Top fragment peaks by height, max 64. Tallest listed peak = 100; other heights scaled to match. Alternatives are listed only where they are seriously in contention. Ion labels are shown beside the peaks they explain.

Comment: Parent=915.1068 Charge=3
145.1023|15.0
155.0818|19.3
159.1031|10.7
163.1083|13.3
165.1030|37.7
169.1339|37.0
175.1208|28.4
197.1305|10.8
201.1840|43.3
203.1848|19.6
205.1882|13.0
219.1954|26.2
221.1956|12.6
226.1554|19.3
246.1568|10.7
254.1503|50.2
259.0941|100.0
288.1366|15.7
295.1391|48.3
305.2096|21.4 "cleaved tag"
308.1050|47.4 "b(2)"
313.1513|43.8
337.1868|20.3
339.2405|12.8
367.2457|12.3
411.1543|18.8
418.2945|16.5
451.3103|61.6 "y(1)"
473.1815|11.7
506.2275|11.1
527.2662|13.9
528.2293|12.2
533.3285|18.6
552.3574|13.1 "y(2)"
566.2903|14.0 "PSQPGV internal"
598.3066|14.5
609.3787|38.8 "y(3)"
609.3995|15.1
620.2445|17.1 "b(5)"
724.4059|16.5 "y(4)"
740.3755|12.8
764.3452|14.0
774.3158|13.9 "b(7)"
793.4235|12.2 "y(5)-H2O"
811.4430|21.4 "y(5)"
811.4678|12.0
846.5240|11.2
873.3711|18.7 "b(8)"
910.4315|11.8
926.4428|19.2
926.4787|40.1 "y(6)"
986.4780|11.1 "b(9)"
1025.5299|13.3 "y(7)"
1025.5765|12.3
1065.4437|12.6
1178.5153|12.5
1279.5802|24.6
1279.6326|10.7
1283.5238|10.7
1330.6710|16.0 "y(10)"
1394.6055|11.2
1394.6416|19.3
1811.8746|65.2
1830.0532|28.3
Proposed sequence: FC[Carbamidomethyl]PSQPGVIC[Carbamidomethyl]APVGTFVDSDGTK[iTRAQ8plex], 99%
Mods: carbamidomethylation on C2, carbamidomethylation on C10 and an iTRAQ 8-plex tag on K23 | Elemental formula: C113[13C]7H187N30[15N]O38S2 | Calculated mass: 2742.3300 Da | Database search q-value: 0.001 | Protein match: Uncharacterized protein (Ahy_A05g023646, A0A445D4P4) | Location: 156-178 | Precursor neutral mass: 2742.299 Da | Stretches of unproven order: F1-C2, P3-Q5, P6-G7, C10-V13, G14-F16

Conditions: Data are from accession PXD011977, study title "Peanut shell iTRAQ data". The sample derives from Arachis hypogaea. Experimental condition: run type: fraction series; material: shell; extract: high-pH reversed-phase peptide fraction; itraq channels: mixed treatment conditions. Digestion: trypsin. The instrument was TripleTOF 5600.